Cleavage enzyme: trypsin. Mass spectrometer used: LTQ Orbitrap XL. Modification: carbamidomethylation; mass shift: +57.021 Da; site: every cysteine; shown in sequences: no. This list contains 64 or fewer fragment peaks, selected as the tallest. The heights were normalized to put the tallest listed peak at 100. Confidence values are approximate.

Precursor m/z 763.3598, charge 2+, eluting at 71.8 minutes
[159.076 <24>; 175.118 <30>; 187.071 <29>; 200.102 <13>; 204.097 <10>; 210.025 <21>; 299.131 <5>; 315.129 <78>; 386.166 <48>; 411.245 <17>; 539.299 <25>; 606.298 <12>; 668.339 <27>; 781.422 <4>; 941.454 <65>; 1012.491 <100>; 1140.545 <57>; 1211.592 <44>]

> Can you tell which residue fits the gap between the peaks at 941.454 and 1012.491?
The distance between the peaks is 71.037, which fits the residue mass of alanine (A), 71.037.

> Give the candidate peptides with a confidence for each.
DAQAQACIEQHVR
Confidence: very strong, 99%

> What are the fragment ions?
- a2, 159.076
- y1, 175.118
- b2, 187.071
- int(AQ), 200.102
- b3, 315.129
- b4, 386.166
- y3, 411.245
- y4, 539.299
- y10^2, 606.298
- y5, 668.339
- y6, 781.422
- y7, 941.454
- y8, 1012.491
- y9, 1140.545
- y10, 1211.592

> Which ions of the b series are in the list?
b2, b3 and b4.

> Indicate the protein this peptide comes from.
DUF2076 domain-containing protein (PP_4770, Q88DQ3), residues 27 to 39.

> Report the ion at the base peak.
The peak at m/z 1012.491 belongs to y8, i.e. the last 8 residues (ACIEQHVR), charge 1+.

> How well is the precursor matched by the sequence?
The m/z should be 763.3624 in theory, so the error is -3.5 ppm.